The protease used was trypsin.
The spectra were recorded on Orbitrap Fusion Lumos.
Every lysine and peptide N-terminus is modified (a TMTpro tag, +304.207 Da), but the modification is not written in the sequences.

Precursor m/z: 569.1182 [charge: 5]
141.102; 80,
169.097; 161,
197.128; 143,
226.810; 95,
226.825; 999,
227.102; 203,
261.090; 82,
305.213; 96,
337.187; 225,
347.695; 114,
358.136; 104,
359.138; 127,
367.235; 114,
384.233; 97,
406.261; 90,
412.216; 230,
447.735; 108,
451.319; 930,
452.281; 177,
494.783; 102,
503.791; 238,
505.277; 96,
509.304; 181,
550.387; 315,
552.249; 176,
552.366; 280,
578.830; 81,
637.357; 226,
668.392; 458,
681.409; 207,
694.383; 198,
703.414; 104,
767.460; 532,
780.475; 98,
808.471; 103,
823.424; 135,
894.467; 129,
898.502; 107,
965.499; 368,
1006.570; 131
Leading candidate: FGQGEAAPVVAPAPAPAPEVQ(+0.98)TK
How sure: secure, 99%
Modifications: deamidation on Q21 | Calculated mass: 2840.5569 Da | Backbone bonds with an ion: 12 of 22 | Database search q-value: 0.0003 | Observed mass: 2840.555 Da | Order not shown by the fragments: P8-A17, P18-E19
Fragment assignments: [(451.319, "y1"), (552.366, "y2"), (681.409, "y3"), (780.475, "y4"), (1006.570, "y6"), (503.791, "y6++"), (452.281, "b1"), (509.304, "b2"), (637.357, "b3"), (694.383, "b4"), (823.424, "b5"), (894.467, "b6"), (965.499, "b7"), (494.783, "y6-H2O++"), (578.830, "y8-H2O++"), (141.102, "internal AP-CO"), (169.097, "internal AP"), (197.128, "internal PV"), (227.102, "internal PE"), (337.187, "internal APAP"), (367.235, "internal APVV"), (505.277, "internal PAPAPA"), (305.213, "tag ion")]